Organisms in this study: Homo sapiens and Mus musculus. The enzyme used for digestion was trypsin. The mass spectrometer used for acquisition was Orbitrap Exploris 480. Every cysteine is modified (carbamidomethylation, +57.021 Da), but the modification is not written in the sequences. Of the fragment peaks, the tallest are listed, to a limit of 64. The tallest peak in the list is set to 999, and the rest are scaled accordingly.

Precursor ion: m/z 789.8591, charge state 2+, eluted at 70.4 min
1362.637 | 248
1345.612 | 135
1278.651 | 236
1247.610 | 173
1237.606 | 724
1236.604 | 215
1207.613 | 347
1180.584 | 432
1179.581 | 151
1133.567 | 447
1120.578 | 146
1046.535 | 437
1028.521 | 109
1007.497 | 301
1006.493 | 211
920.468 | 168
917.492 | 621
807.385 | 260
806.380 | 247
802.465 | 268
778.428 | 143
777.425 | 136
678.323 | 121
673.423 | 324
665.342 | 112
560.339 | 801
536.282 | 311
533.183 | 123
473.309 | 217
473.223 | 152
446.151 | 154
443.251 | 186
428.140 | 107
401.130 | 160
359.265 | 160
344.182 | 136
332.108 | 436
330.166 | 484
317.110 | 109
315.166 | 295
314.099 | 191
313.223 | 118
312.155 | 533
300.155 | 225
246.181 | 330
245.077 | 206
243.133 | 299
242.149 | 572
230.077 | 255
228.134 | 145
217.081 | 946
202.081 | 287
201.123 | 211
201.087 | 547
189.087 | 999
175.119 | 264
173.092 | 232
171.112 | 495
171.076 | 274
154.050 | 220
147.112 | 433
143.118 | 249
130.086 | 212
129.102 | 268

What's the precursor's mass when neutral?
Subtract 1.00728 from the m/z and multiply the result by 2: 1577.704 Da.

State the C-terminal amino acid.
K, lysine.

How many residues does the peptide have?
The peptide is 14 residues long.

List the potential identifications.
SEDNSEDEISNLVK
Estimated confidence: very strong, 99%

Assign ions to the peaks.
129.102 (y1-H2O), 130.086 (y1-NH3), 147.112 (y1), 189.087 (a2), 201.123 (internal-IS), 202.081 (internal-NS), 217.081 (b2), 228.134 (internal-NL), 230.077 (internal-DN), 243.133 (internal-EI), 245.077 (internal-ED), 246.181 (y2), 312.155 (internal-EIS-H2O), 314.099 (b3-H2O), 315.166 (internal-ISN), 317.110 (internal-DNS), 330.166 (internal-EIS), 332.108 (b3), 359.265 (y3), 428.140 (b4-H2O), 446.151 (b4), 473.309 (y4), 533.183 (b5), 560.339 (y5), 673.423 (y6), 802.465 (y7), 917.492 (y8), 1028.521 (y9-H2O), 1046.535 (y9), 1133.567 (y10), 1247.610 (y11), 1345.612 (y12-NH3), 1362.637 (y12)

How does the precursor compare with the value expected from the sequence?
The computed m/z is 789.8601; the error is therefore -1.3 ppm.